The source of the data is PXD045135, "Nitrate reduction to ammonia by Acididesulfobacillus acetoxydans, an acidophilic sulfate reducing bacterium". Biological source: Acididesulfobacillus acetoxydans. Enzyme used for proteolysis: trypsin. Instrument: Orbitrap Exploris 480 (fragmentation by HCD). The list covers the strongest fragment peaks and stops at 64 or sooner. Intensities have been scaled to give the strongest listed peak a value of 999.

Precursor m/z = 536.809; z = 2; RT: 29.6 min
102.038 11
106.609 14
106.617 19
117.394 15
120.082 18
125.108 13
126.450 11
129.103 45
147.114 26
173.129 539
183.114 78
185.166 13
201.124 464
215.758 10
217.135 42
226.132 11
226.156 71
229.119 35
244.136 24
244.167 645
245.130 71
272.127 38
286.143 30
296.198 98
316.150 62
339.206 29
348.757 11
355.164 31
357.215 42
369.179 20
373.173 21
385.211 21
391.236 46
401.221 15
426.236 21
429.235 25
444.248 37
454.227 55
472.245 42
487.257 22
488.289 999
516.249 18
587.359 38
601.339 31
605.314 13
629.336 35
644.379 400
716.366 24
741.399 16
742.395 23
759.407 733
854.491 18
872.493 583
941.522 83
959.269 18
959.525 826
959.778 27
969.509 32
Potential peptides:
1. ISLDGVPFPK (99%)
Calculated monoisotopic mass: 1071.5964 Da
Explained intensity: 90%
Cleavages seen: 9 of 9
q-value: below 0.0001
Source protein: Heme-binding protein A (DEACI_2838, A0A8S0Y3K4)
Protein's organism: Acididesulfobacillus acetoxydans
Precursor neutral mass: 1071.603 Da
Order not shown by the fragments: none
Fragment matches: {"120.082": "Imm-F", "129.103": "y1-H2O", "147.114": "y1", "173.129": "a2", "183.114": "b2-H2O", "201.124": "b2", "217.135": "int PF-CO", "226.156": "y2-H2O", "229.119": "int LD", "244.167": "y2", "245.130": "int PF", "272.127": "int DGV", "286.143": "int LDG", "296.198": "b3-H2O", "316.150": "int SLD", "369.179": "int DGVP", "373.173": "int SLDG", "385.211": "int LDGV", "391.236": "y3", "401.221": "int GVPF", "429.235": "b4", "488.289": "y4", "587.359": "y5", "644.379": "y6", "741.399": "y7-H2O", "759.407": "y7", "872.493": "y8", "941.522": "y9-H2O", "959.525": "y9"}